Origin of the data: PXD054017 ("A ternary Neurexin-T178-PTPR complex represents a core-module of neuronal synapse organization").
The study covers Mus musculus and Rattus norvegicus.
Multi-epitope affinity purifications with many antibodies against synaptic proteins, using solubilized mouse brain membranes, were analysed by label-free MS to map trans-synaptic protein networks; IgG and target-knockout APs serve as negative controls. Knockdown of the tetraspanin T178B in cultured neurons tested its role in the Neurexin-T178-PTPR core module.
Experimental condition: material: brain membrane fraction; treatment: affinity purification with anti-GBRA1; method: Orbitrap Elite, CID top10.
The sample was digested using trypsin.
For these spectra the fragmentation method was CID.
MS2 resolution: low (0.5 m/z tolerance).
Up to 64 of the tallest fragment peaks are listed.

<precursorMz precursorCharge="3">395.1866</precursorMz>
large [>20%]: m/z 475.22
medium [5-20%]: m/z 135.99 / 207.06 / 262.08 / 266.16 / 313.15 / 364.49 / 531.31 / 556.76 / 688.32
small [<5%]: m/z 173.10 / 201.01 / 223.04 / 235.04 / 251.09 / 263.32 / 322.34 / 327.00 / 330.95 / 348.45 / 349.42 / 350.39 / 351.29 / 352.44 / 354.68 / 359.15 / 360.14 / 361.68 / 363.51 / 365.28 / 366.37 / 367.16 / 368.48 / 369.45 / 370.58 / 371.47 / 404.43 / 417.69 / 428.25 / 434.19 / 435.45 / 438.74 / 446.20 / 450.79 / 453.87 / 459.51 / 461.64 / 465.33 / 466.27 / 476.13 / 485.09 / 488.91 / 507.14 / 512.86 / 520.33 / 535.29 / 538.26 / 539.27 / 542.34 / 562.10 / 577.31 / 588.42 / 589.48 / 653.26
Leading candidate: AYDRFPGDSR (99%)
Modified residues: none | Molecular formula: C51H74N16O17 | Calculated mass: 1182.5418 Da | Mass error: -3.2 ppm | Matched intensity: 62% | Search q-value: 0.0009 | Observed mass: 1182.538 Da
Marked peaks: 262.08 is y2 +SR | 434.19 is y4 +GD | 531.31 is y5 +P | 266.16 is y5²⁺ | 417.69 is y7²⁺ +RF | 475.22 is y8²⁺ +D | 556.76 is y9²⁺ +Y | 235.04 is b2 +AY | 653.26 is b5 +DRF | 359.15 is y3-H2O | 207.06 is a2 | 135.99 is Y immonium